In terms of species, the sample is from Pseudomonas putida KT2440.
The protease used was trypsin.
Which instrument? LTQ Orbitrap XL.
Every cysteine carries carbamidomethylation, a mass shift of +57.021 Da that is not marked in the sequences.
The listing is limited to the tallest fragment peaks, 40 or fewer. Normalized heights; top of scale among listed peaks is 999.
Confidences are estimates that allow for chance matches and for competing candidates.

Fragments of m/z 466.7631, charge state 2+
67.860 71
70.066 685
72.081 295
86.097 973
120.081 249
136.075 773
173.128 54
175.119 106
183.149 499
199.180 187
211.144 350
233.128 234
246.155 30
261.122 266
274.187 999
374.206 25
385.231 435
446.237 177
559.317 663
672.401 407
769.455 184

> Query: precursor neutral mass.
The m/z less the proton mass (1.00728), all multiplied by 2, is 931.512 Da.

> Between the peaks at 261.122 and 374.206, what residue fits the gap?
The difference is 113.084, which corresponds to leucine or isoleucine (L/I), residue mass 113.084.

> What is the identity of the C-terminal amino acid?
The residue is arginine (R).

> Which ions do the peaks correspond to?
y1 +R (175.119); y2 +V (274.187); y4 +GD (446.237); y5 +I (559.317); y6 +I (672.401); y7 +P (769.455); y7²⁺ (385.231); b2 +YP (261.122); b3 +I (374.206); a2 (233.128); PI-CO internal (183.149); PI internal (211.144); P immonium (70.066); V immonium (72.081); L/I immonium (86.097); Y immonium (136.075)

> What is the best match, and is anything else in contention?
YPIIGDVR
Posterior probability: 0.98
Next best: none

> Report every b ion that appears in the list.
b2 and b3.

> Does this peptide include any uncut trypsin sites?
No site was missed.

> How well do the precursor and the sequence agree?
Theoretical m/z 466.7636; mass error -1.1 ppm.

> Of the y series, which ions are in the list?
y1, y2, y4, y5, y6 and y7.